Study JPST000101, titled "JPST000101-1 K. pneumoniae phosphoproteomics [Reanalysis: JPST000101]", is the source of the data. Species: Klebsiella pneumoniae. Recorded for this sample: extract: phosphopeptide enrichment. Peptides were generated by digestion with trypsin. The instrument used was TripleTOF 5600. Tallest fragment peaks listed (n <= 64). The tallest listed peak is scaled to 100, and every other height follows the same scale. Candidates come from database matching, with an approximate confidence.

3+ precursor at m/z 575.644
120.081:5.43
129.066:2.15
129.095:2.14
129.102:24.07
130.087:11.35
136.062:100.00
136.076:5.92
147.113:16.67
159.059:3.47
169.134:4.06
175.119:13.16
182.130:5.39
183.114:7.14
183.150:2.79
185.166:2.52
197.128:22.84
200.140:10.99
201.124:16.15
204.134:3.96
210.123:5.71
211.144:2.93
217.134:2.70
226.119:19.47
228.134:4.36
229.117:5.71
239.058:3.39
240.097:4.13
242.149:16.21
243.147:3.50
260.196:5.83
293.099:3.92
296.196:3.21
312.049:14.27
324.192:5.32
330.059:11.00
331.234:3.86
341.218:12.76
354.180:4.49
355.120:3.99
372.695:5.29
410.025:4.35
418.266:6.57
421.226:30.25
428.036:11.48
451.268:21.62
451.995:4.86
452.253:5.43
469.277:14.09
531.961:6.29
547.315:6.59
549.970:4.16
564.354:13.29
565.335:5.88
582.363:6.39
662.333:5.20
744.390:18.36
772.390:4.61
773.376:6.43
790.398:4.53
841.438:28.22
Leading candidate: QVIQLPQQQDESALK
Probability: 99%
Formula: C74H125N21O26
Theoretical neutral mass: 1723.9105 Da
Share of listed intensity explained: 36%
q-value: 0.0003
Precursor neutral mass: 1723.910 Da
Peaks accounted for:
ion	m/z
y1-H2O	129.10
b4-H2O	451.27
y1	147.11
y4-NH3^2	201.12
b4	469.28
b5-H2O	564.35
b3	341.22
y1-NH3	130.09
a2	200.14
y5	547.32
y4	418.27
y7-NH3	773.38
b5	582.36
b5-NH3	565.34
y2	260.20
b2-H2O	210.12
b4-NH3	452.25
b3-NH3	324.19
y6	662.33
y7-H2O	772.39
y7	790.40
internal-PQQ	354.18
b2	228.13
y3	331.23